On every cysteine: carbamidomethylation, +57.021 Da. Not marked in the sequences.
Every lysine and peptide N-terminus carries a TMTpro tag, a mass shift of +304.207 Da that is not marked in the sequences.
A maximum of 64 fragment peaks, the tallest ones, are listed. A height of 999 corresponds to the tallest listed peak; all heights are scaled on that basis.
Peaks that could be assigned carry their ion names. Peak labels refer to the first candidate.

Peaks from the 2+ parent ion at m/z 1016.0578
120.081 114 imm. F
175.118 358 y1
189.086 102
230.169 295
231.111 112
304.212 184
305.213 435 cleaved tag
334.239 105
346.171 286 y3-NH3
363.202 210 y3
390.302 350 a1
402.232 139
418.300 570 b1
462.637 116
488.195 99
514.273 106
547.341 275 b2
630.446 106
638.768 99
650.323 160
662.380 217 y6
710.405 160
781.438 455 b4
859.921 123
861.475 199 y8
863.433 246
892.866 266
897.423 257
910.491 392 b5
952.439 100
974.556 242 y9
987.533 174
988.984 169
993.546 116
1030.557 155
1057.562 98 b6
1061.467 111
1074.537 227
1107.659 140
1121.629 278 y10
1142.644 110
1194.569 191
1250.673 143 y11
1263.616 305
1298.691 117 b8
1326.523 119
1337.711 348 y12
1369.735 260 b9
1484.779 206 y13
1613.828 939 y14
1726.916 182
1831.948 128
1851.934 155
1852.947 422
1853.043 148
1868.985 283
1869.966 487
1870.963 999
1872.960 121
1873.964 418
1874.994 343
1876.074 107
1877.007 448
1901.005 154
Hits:
#1 IEFSEFIQALSVTSR (99%)
Modifications: only the fixed ones
Molecular formula: C86[13C]7H148N20[15N]2O28
Calculated monoisotopic mass: 2030.1009 Da
Precursor mass error: +0.1 ppm
Backbone bonds with an ion: 11 of 14
From protein: Neuronal calcium sensor 1 (NCS1, P62166)
Species: Homo sapiens
Measured neutral mass: 2030.101 Da
Order not fixed by the main ion series: L10-V12, T13-S14

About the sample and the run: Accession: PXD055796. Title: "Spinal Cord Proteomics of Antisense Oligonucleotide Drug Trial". Sample origin: Homo sapiens. Conditions of this sample: run type: fraction series; material: spinal cord tissue; extract: high-pH reversed-phase peptide fraction; fraction: 28. Enzyme used for proteolysis: trypsin. Fragment spectra were generated by HCD and measured on Orbitrap Astral.